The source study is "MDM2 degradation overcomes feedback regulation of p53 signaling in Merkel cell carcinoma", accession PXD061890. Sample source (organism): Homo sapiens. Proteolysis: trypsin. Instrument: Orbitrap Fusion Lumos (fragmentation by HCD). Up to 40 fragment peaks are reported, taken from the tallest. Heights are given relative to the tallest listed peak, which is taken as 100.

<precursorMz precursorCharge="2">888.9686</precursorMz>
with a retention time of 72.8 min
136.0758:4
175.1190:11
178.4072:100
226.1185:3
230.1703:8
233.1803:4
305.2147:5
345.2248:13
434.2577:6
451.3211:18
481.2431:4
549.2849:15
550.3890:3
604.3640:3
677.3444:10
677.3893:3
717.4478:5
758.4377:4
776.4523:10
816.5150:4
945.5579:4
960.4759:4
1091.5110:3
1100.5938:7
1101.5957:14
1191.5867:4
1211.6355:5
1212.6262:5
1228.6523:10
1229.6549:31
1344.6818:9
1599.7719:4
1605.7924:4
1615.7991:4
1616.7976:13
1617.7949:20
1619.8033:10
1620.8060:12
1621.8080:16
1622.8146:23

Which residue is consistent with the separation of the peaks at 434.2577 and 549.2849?
The separation is 115.0272, consistent with aspartate (D) at residue mass 115.0269.

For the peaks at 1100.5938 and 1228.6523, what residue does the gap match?
The residue mass of glutamine (Q) is 128.0586, which matches the gap of 128.0585.

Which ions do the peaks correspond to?
175.1190: y1, 345.2248: y3, 1100.5938: y9, 1228.6523: y10, 434.2577: b1, 549.2849: b2, 677.3444: b3, 960.4759: b5, 1091.5110: b6, 1211.6355: y10-NH3, 305.2147: whole tag

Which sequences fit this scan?
[TMTpro]-EDQPWMVIEGIR
How sure: 0.99

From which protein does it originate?
Fibronectin type III and SPRY domain-containing protein 1 (FSD1, Q9BTV5), residues 215 to 226.

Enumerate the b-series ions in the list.
b1, b2, b3, b5 and b6.

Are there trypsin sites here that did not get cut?
Missed cleavages: none.